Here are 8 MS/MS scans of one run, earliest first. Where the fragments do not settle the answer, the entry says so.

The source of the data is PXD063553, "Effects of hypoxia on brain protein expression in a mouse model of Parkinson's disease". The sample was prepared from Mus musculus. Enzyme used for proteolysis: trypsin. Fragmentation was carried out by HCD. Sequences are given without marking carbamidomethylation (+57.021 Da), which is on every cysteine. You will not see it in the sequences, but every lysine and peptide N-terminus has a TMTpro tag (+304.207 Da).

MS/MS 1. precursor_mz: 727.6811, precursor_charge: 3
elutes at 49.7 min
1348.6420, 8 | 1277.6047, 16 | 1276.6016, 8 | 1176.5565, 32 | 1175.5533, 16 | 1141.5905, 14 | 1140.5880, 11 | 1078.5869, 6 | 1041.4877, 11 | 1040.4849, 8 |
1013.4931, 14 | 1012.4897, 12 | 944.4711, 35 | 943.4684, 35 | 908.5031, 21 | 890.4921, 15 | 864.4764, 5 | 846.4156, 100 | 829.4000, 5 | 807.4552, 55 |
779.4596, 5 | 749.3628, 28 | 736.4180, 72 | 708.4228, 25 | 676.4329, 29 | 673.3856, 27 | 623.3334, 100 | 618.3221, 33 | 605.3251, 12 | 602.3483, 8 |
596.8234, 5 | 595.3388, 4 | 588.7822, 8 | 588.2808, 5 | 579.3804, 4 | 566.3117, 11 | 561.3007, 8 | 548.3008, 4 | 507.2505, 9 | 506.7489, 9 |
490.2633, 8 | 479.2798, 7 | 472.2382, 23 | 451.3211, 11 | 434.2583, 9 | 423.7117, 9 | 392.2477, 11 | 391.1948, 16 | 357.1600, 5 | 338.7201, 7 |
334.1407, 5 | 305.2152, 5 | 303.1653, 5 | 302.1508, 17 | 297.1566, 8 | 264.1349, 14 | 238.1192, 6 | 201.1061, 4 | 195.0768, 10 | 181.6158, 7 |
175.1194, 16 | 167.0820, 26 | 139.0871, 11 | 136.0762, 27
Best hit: SSSGLATYS(ph)PPMGAVSER (99%)
PTMs: phosphorylation on S9 | Error: +3.2 ppm | Cleavages seen: 15 of 17 | From protein: Neurofibromin (Nf1, Q04690) | Protein positions: 858-875
Annotation: 136.0762 is immonium Y, 175.1194 is y1, 305.2152 is cleaved tag, 357.1600 is int. PMGA, 391.1948 is y3, 392.2477 is b1, 423.7117 is y8 2+, 472.2382 is y9 2+, 479.2798 is b2, 490.2633 is y4, 506.7489 is y10-H3PO4 2+, 507.2505 is y10-H3PO4 2+ isotope, 548.3008 is b3-H2O, 561.3007 is y5, 566.3117 is b3, 588.2808 is y11-H3PO4 2+, 595.3388 is a4, 605.3251 is b4-H2O, 618.3221 is y6, 623.3334 is b4, 708.4228 is a5, 736.4180 is b5, 749.3628 is y7, 779.4596 is a6, 807.4552 is b6, 846.4156 is y8, 890.4921 is b7-H2O, 908.5031 is b7, 943.4684 is y9, 944.4711 is y9 isotope, 1012.4897 is y10-H3PO4, 1013.4931 is y10-H3PO4 isotope, 1140.5880 is b9-H3PO4, 1141.5905 is b9-H3PO4 isotope, 1175.5533 is y11-H3PO4, 1276.6016 is y12-H3PO4

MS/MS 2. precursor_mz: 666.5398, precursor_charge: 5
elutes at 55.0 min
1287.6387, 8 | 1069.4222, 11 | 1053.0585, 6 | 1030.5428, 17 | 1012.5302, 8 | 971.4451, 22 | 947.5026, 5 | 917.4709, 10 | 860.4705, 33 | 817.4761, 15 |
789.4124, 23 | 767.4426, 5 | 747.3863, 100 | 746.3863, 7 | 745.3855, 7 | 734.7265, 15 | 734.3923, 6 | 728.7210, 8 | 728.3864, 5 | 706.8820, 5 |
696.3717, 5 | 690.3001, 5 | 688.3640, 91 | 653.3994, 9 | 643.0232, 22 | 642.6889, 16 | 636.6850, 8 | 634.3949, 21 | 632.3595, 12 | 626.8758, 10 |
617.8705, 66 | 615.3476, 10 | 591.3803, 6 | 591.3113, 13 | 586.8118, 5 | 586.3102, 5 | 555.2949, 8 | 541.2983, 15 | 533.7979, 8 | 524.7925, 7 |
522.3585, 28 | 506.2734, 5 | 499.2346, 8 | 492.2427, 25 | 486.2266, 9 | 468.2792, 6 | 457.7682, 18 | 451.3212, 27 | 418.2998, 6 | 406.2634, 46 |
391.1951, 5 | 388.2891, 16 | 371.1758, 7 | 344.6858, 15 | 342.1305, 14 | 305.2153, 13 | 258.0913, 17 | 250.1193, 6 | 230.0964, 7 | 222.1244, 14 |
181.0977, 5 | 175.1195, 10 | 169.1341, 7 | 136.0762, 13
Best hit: TPEDIST(ph)PPEGTKPCLQTPVTSER (90%); TPEDISTPPEGT(ph)KPCLQTPVTSER (5%)
PTMs: phosphorylation on T7 | Error: +2.1 ppm | Cleavages seen: 14 of 23 | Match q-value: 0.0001 | From protein: Ankyrin-2 (Ank2, Q8C8R3) | Protein positions: 3739-3762
Annotation, assuming the first: 175.1195 is y1, 230.0964 is int. PC-CO, 258.0913 is int. PC, 305.2153 is cleaved tag, 342.1305 is int. PED, 344.6858 is y6 2+, 371.1758 is int. PCL, 391.1951 is y3, 406.2634 is b1, 492.2427 is y4, 499.2346 is int. PCLQ, 591.3113 is y5, 591.3803 is int. GTK, 632.3595 is b3, 688.3640 is y6, 734.3923 is y17 3+, 734.7265 is y17 3+ isotope, 747.3863 is b4, 789.4124 is y7, 817.4761 is int. PEGTK, 860.4705 is b5, 917.4709 is y8, 947.5026 is b6, 1287.6387 is y11

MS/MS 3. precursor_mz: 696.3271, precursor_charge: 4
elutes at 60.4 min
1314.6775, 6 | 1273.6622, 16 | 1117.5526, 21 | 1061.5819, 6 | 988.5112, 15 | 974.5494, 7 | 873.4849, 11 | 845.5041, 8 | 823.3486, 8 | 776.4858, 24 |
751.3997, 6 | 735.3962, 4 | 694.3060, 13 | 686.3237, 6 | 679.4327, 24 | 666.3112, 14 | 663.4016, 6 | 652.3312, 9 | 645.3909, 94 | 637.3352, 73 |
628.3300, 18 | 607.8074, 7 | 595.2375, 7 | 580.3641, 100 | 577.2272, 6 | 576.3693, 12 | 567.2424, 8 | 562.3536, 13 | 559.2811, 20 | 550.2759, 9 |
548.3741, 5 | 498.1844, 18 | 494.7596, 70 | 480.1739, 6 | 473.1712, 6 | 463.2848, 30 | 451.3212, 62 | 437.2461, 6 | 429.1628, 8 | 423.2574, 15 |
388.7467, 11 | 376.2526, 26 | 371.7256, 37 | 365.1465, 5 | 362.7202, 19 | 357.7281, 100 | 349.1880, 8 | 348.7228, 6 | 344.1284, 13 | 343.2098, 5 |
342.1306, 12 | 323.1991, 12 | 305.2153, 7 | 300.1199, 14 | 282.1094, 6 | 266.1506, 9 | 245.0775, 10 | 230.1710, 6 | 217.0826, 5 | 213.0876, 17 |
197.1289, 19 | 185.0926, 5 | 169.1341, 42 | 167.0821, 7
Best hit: ASLS(ph)PMDEPVPDSES(ph)PVEK (98%)
PTMs: phosphorylation on S4 and phosphorylation on S15 | Error: +2.7 ppm | Cleavages seen: 8 of 18 | From protein: Microtubule-associated protein 1B (Map1b, P14873) | Protein positions: 1370-1388
Annotation: 169.1341 is int. PV-CO, 185.0926 is int. PD-CO, 197.1289 is int. PV, 213.0876 is int. PD, 217.0826 is int. SE, 245.0775 is int. DE, 282.1094 is int. PDS-H2O, 300.1199 is int. PDS, 305.2153 is cleaved tag, 342.1306 is int. DEP, 344.1284 is int. PMD, 376.2526 is b1, 388.7467 is y4 2+, 423.2574 is y5-H3PO4 2+, 429.1628 is int. PDSE, 451.3212 is y1, 463.2848 is b2, 473.1712 is int. PMDE, 548.3741 is a3, 562.3536 is y2-H2O, 576.3693 is b3, 580.3641 is y2, 637.3352 is y9-H3PO4 2+, 645.3909 is b4-H3PO4, 679.4327 is y3, 686.3237 is y9 2+, 735.3962 is y11-H3PO4 2+, 776.4858 is y4, 845.5041 is y5-H3PO4, 873.4849 is b6-H3PO4, 974.5494 is y6-H3PO4, 988.5112 is b7-H3PO4, 1061.5819 is y7-H3PO4, 1117.5526 is b8-H3PO4, 1273.6622 is y9-H3PO4

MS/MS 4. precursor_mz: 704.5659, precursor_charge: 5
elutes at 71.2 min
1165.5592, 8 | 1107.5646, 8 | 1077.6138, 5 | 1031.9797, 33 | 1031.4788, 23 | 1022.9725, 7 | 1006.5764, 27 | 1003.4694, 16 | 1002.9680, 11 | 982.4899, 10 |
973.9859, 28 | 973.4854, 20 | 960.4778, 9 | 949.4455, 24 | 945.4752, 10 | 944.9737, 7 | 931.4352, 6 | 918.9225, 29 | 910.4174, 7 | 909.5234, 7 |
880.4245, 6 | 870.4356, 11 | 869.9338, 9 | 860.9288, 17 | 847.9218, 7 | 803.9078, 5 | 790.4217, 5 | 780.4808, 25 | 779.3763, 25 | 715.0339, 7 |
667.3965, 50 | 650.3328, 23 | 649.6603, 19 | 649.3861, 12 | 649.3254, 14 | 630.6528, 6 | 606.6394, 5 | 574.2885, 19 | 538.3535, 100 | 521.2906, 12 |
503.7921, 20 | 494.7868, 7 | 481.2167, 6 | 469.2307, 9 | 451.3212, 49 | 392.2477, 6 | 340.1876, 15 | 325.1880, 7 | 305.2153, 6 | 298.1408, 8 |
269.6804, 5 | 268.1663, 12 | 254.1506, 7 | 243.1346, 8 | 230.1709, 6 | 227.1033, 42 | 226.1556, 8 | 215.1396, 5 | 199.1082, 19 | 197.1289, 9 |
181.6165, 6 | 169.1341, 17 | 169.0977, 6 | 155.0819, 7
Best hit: SEEETS(ph)PLVTHQNPAGPVAIAPELESK (95%)
PTMs: phosphorylation on S6 | Error: +2.6 ppm | Cleavages seen: 15 of 26 | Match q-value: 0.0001 | From protein: Neutral amino acid transporter A (Slc1a4, O35874) | Protein positions: 502-528
Annotation: 155.0819 is int. GP, 169.0977 is int. PA, 169.1341 is int. PV-CO, 197.1289 is int. PV, 199.1082 is int. PE-CO, 215.1396 is int. EL-CO, 227.1033 is int. PE, 243.1346 is int. EL, 254.1506 is int. GPV, 268.1663 is int. PVA, 269.6804 is y2 2+, 298.1408 is int. APE, 305.2153 is cleaved tag, 325.1880 is int. AGPV, 340.1876 is int. PEL, 392.2477 is b1, 451.3212 is y1, 469.2307 is int. PELE, 481.2167 is int. THQN, 494.7868 is y6-H2O 2+, 503.7921 is y6 2+, 521.2906 is b2, 538.3535 is y2, 649.3861 is y3-H2O, 650.3328 is b3, 667.3965 is y3, 779.3763 is b4, 780.4808 is y4, 869.9338 is b13-H3PO4 2+, 870.4356 is b13-H3PO4 2+ isotope, 880.4245 is b5, 909.5234 is y5, 910.4174 is b13-NH3 2+, 918.9225 is b13 2+, 949.4455 is b6-H3PO4, 982.4899 is b16-H3PO4 2+, 1002.9680 is b15 2+, 1003.4694 is b15 2+ isotope, 1006.5764 is y6, 1022.9725 is b16-NH3 2+, 1031.4788 is b16 2+, 1031.9797 is b16 2+ isotope, 1077.6138 is y7

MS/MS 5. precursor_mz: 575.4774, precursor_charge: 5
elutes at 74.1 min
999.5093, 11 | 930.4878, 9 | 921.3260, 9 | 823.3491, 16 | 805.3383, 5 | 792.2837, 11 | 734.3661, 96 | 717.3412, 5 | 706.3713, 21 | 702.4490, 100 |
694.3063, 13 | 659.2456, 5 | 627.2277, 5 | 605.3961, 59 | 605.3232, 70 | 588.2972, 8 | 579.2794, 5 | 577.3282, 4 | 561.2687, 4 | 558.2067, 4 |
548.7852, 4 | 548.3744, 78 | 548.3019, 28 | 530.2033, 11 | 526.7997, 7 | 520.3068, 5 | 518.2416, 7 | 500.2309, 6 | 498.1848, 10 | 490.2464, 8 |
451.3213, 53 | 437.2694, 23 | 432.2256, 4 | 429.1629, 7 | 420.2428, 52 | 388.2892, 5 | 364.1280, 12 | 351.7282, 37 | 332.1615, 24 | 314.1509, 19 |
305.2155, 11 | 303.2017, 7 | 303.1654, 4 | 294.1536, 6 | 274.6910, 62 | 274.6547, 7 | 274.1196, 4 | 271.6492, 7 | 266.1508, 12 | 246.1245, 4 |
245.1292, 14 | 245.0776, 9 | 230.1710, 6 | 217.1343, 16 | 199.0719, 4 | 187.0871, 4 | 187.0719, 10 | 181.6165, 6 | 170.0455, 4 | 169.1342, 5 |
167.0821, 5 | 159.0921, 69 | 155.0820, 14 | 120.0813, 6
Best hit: DQGEPVS(ph)PSEDEPFSWPGPK (95%)
PTMs: phosphorylation on S7 | Error: +1.8 ppm | Cleavages seen: 9 of 19 | From protein: Rho GTPase-activating protein 21 (Arhgap21, Q6DFV3) | Protein positions: 36-55
Annotation: 120.0813 is immonium F, 155.0820 is int. PG, 159.0921 is immonium W, 187.0719 is int. GE, 217.1343 is int. PF-CO, 245.0776 is int. ED, 245.1292 is int. PF, 246.1245 is int. SW-CO, 274.1196 is int. SW, 274.6910 is y2 2+, 303.2017 is y3 2+, 305.2155 is cleaved tag, 314.1509 is int. PFS-H2O, 332.1615 is int. PFS, 351.7282 is y4 2+, 364.1280 is int. PVS(ph), 420.2428 is b1, 429.1629 is int. PSED, 451.3213 is y1, 518.2416 is int. PFSW, 520.3068 is a2, 548.3019 is b2, 548.3744 is y2, 558.2067 is int. PSEDE, 577.3282 is a3, 588.2972 is b3-NH3, 605.3232 is b3, 605.3961 is y3, 702.4490 is y4, 706.3713 is a4, 717.3412 is b4-NH3, 734.3661 is b4, 930.4878 is b6, 999.5093 is b7-H3PO4

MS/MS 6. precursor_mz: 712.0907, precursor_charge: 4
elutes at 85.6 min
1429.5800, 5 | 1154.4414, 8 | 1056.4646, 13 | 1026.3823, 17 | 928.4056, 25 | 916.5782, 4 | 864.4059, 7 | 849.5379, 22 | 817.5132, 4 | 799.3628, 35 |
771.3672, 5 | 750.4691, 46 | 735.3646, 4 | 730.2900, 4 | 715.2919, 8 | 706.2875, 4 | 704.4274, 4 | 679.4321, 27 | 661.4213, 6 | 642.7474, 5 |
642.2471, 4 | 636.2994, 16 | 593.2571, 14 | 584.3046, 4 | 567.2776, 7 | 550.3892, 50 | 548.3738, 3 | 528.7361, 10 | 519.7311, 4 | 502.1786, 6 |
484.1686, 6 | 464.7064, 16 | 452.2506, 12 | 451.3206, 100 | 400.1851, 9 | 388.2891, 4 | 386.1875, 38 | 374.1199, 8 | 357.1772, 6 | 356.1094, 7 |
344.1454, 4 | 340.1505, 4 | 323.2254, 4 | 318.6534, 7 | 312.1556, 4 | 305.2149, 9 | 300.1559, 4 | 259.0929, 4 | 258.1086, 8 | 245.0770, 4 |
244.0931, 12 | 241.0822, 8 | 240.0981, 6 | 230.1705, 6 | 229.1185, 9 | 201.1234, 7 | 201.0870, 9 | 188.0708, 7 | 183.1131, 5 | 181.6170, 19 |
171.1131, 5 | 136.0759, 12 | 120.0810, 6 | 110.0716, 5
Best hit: M(ox)DS(ph)YEQEEDIDQIVAEVK (99%)
PTMs: oxidation on M1 and phosphorylation on S3 | Error: +2.2 ppm | Cleavages seen: 9 of 17 | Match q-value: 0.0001 | From protein: Amyloid-beta A4 precursor protein-binding family A member 1 (Apba1, B2RUJ5) | Protein positions: 265-282
Annotation: 136.0759 is immonium Y, 171.1131 is int. VA, 201.0870 is int. AE, 201.1234 is int. DI-CO, 229.1185 is int. DI, 240.0981 is int. EQ-H2O, 241.0822 is int. EE-H2O, 244.0931 is int. DQ, 245.0770 is int. ED, 258.1086 is int. EQ, 259.0929 is int. EE, 300.1559 is int. VAE, 305.2149 is cleaved tag, 344.1454 is int. DID, 356.1094 is int. EED-H2O, 357.1772 is int. IDQ, 374.1199 is int. EED, 451.3206 is y1, 452.2506 is b1, 502.1786 is int. QEED, 550.3892 is y2, 567.2776 is b2, 636.2994 is b3-H3PO4, 661.4213 is y3-H2O, 679.4321 is y3, 706.2875 is a3, 750.4691 is y4, 799.3628 is b4-H3PO4, 849.5379 is y5, 928.4056 is b5-H3PO4, 1026.3823 is b5, 1056.4646 is b6-H3PO4, 1154.4414 is b6, 1429.5800 is b9-H3PO4

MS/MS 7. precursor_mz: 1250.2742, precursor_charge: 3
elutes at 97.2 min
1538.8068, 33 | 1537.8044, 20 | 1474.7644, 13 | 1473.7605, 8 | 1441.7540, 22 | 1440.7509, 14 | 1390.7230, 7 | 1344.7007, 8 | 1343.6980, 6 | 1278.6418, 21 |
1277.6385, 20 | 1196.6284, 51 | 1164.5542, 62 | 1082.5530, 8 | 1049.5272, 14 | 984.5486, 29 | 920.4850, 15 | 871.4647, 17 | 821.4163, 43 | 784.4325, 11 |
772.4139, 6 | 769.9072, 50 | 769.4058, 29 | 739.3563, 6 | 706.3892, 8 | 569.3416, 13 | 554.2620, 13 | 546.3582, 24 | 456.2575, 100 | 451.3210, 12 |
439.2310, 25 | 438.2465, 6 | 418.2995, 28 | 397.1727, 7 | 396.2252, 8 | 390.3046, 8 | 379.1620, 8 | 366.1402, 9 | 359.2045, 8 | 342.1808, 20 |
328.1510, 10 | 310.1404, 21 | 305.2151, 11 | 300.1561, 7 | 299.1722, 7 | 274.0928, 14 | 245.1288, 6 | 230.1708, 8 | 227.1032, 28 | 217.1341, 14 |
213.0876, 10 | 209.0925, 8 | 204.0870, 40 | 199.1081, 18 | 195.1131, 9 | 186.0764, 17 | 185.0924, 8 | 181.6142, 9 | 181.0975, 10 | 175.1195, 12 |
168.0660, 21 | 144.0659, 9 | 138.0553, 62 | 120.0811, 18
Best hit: LQCDVEDIITPEPETS(ph)PPFPDLSSQLPPSR (70%); LQCDVEDIIT(ph)PEPETSPPFPDLSSQLPPSR (20%); LQCDVEDIITPEPET(ph)SPPFPDLSSQLPPSR (5%)
From protein: Syntaxin-binding protein 5-like (Stxbp5l, Q5DQR4) | Protein positions: 558-587
Annotation, assuming the first: 120.0811 is immonium F, 175.1195 is y1, 181.0975 is int. TP-H2O, 185.0924 is int. PS, 195.1131 is int. PP, 199.1081 is int. TP, 209.0925 is int. PE-H2O, 213.0876 is int. PD, 217.1341 is int. PF-CO, 227.1032 is int. PE, 245.1288 is int. PF, 305.2151 is cleaved tag, 310.1404 is int. TPE-H2O, 328.1510 is int. TPE, 342.1808 is y3-NH3, 359.2045 is y3, 390.3046 is a1, 418.2995 is b1, 438.2465 is y4-H2O, 439.2310 is y4-NH3, 456.2575 is y4, 546.3582 is b2, 554.2620 is int. PPFPD, 569.3416 is y5, 706.3892 is b3, 769.4058 is y14 2+, 769.9072 is y14 2+ isotope, 784.4325 is y7, 821.4163 is b4, 871.4647 is y8, 920.4850 is b5, 984.5486 is y9, 1049.5272 is b6, 1082.5530 is y10-NH3, 1164.5542 is b7, 1196.6284 is y11, 1277.6385 is b8, 1278.6418 is b8 isotope, 1343.6980 is y12, 1344.7007 is y12 isotope, 1390.7230 is b9, 1440.7509 is y13, 1441.7540 is y13 isotope, 1473.7605 is b10-H2O, 1474.7644 is b10-H2O isotope, 1537.8044 is y14, 1538.8068 is y14 isotope

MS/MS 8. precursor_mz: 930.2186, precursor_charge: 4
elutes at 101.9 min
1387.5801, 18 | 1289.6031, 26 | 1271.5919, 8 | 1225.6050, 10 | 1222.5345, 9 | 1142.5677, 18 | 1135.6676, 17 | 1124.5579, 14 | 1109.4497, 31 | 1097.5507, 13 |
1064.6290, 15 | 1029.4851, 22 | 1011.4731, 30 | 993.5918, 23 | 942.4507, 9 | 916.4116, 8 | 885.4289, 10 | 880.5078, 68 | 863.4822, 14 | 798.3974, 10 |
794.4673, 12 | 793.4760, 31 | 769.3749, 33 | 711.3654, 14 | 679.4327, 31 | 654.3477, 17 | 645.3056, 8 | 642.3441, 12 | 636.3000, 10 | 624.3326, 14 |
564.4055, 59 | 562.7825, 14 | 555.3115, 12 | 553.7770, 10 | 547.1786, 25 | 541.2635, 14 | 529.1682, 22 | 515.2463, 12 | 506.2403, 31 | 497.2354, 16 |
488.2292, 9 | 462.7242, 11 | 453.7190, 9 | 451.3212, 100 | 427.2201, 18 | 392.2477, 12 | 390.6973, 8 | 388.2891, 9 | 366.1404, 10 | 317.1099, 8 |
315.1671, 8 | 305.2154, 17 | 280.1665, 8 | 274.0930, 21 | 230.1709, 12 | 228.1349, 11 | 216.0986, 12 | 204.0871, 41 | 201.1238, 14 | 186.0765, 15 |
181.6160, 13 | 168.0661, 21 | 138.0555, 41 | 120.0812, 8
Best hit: SYSS(ph)SSGSLM(ox)PSLENLDLSQVAAISNDLK (40%); SYSSS(ph)SGSLM(ox)PSLENLDLSQVAAISNDLK (30%); SYSSSS(ph)GSLM(ox)PSLENLDLSQVAAISNDLK (20%)
From protein: Neurofilament light polypeptide (Nefl, P08551) | Protein positions: 56-84
Annotation, assuming the first: 201.1238 is int. SL, 216.0986 is int. SQ, 228.1349 is int. NL, 305.2154 is cleaved tag, 315.1671 is int. SQV, 317.1099 is int. SND, 392.2477 is b1, 427.2201 is int. PSLE, 451.3212 is y1, 541.2635 is int. PSLEN, 555.3115 is b2, 564.4055 is y2, 624.3326 is b3-H2O, 642.3441 is b3, 654.3477 is int. PSLENL, 679.4327 is y3, 711.3654 is b4-H3PO4, 793.4760 is y4, 798.3974 is b5-H3PO4, 863.4822 is y5-NH3, 880.5078 is y5, 885.4289 is b6-H3PO4, 942.4507 is b7-H3PO4, 993.5918 is y6, 1029.4851 is b8-H3PO4, 1064.6290 is y7, 1109.4497 is b8-H2O, 1135.6676 is y8, 1142.5677 is b9-H3PO4, 1222.5345 is b9-H2O, 1289.6031 is b10-H3PO4, 1387.5801 is b10